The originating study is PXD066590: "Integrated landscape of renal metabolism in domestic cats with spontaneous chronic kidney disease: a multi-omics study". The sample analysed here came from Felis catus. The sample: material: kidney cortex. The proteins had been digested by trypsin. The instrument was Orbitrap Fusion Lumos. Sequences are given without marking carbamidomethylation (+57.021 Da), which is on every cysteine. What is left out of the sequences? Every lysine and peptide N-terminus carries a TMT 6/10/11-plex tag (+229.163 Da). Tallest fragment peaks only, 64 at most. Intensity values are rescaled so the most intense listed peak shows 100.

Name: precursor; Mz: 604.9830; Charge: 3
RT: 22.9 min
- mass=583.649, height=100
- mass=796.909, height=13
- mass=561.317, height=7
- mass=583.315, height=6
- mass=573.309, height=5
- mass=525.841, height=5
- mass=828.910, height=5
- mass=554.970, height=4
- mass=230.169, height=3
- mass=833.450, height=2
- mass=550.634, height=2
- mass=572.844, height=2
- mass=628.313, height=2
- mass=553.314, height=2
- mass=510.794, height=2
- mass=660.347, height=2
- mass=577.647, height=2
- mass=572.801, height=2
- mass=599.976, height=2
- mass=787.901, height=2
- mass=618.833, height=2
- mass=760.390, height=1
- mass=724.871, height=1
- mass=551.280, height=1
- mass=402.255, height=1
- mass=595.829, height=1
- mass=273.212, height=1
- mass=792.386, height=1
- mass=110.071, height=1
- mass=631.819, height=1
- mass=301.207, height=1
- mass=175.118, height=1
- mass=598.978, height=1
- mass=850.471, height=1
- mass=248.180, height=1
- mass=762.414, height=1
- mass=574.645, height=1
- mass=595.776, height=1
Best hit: AEM[Oxidation]DTAVASCKR - 90%
Elemental formula: C68[13C]8H131N19[15N]2O25S2; Monoisotopic mass: 1811.9275 Da; Precursor error: -0.2 ppm; Matched intensity: 66%; Bonds covered: 6 of 11; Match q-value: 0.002; Protein match: methylmalonate-semialdehyde dehydrogenase (CoA acylating) (ALDH6A1, A0ABI8AAA9); Protein positions: 112-123; Organism: Felis catus; Precursor neutral mass: 1811.927 Da
Ions assigned:
- 175.118: y1 +R
- 850.471: y5
- 510.794: y7²⁺ +AV
- 561.317: y8²⁺ +T
- 618.833: y9²⁺ +D
- 301.207: b1 +A
- 762.414: y4-NH3
- 833.450: y5-NH3
- 628.313: b4-CH4SO
- 273.212: a1
- 402.255: a2
- 583.649: prec-CH4SO³⁺
- 598.978: prec-H2O³⁺
- 230.169: intact tag